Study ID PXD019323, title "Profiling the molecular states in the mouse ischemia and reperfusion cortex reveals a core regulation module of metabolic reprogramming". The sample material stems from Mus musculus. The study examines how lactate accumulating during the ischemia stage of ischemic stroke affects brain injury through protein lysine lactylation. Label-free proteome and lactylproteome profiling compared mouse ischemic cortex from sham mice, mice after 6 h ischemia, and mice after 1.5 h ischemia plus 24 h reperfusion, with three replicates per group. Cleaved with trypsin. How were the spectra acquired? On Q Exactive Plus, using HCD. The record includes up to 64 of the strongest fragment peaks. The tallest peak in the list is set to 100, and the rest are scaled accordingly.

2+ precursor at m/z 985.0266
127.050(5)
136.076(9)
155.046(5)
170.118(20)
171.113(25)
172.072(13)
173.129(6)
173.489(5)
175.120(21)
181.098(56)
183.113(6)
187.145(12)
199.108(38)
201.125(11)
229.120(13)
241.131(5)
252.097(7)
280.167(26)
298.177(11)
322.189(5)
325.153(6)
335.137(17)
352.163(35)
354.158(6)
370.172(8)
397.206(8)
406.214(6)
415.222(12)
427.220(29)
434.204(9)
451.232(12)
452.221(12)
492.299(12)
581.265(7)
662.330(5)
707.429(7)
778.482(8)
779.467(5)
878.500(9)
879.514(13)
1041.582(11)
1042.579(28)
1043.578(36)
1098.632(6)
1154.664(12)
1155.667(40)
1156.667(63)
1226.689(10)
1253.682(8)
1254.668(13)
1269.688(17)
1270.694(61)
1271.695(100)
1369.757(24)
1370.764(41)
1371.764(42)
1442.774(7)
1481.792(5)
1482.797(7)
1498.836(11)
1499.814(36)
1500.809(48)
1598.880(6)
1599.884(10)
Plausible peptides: none found
Measured neutral mass: 1968.039 Da